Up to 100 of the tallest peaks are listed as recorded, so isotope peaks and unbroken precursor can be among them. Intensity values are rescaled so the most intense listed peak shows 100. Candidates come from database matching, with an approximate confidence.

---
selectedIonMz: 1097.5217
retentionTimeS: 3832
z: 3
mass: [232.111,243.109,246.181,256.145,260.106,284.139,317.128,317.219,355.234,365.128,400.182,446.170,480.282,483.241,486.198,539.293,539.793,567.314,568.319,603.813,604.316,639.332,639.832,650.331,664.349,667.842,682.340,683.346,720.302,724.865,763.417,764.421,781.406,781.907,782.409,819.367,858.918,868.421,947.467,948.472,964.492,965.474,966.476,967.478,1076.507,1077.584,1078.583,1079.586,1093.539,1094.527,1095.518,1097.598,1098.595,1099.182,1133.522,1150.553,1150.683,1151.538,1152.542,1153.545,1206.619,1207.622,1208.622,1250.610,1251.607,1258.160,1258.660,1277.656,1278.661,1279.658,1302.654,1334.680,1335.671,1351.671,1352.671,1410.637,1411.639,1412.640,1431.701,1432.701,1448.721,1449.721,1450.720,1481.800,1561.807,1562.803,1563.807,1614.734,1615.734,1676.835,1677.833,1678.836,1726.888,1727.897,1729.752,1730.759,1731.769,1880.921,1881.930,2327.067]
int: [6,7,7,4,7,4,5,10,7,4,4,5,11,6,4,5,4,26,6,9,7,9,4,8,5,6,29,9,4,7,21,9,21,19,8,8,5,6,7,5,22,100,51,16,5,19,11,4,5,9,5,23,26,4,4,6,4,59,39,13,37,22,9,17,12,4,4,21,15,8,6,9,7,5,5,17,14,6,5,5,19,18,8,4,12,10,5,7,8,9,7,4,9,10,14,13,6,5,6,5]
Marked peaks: {"246.181": "y2", "317.219": "y3", "480.282": "y4", "567.314": "y5", "682.340": "y6", "868.421": "y7", "965.474": "y8", "483.241": "y8^2", "1151.538": "y10", "1250.610": "y11", "1410.637": "y12", "1614.734": "y14", "1729.752": "y15", "2327.067": "y21", "664.349": "b6", "763.417": "b7", "964.492": "b9", "1077.584": "b10", "1206.619": "b11", "1277.656": "b12", "1334.680": "b13", "1448.721": "b14", "1561.807": "b15", "1676.835": "b16", "1880.921": "b18", "1076.507": "y9-18", "1133.522": "y10-18", "947.467": "b9-17", "1431.701": "b14-17", "232.111": "internal-QM-28", "243.109": "internal-AGN", "256.145": "internal-PW-28", "260.106": "internal-QM", "284.139": "internal-PW", "317.128": "internal-C(cam)VG", "365.128": "internal-GFC(cam)", "400.182": "internal-GNID", "446.170": "internal-C(cam)VGE", "486.198": "internal-PWN(deam)S", "720.302": "internal-PWN(deam)SYA", "568.319": "y5 13C", "683.346": "y6 13C", "764.421": "b7 13C", "948.472": "b9-17 13C", "966.476": "y8 13C", "967.478": "y8 13C2", "1078.583": "b10 13C", "1079.586": "b10 13C2", "1152.542": "y10 13C", "1153.545": "y10 13C2", "1207.622": "b11 13C", "1208.622": "b11 13C2", "1251.607": "y11 13C", "1278.661": "b12 13C", "1279.658": "b12 13C2", "1411.639": "y12 13C", "1412.640": "y12 13C2", "1432.701": "b14-17 13C", "1449.721": "b14 13C", "1450.720": "b14 13C2", "1562.803": "b15 13C", "1563.807": "b15 13C2", "1615.734": "y14 13C", "1677.833": "b16 13C", "1678.836": "b16 13C2", "1730.759": "y15 13C", "1731.769": "y15 13C2", "1881.930": "b18 13C"}
Top candidate: PLPPQMVSNLEAGNIDGFC(cam)VGEPWN(deam)SYAVK
How sure: 60%
Next best: LPPPQMVSNLEAGNIDGFC(cam)VGEPWN(deam)SYAVK, probability 15%
These differ by one swap of neighbours.
Neutral mass: 3289.543 Da

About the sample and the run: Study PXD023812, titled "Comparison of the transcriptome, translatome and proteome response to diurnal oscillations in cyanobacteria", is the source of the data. Species of origin: Synechocystis sp. PCC 6803 substr. GT-I. The study asks why oscillating transcription under day-night cycles does not translate into oscillating protein levels in cyanobacteria. Synechocystis sp. PCC 6803 was grown in a turbidostat photobioreactor under an artificial sinusoidal day-night light regime and sampled at five diurnal time points in duplicate. The runs are the shotgun proteomics layer of a transcriptome, translatome and proteome comparison. Experimental condition: strain: PCC 6803 substrain GT-I; material: cells; medium: BG-11; setting: turbidostat photobioreactor, artificial day-night light regime, 7% CO2. enzyme=trypsin. Tandem mass spectra were obtained on Q Exactive HF by means of HCD fragmentation.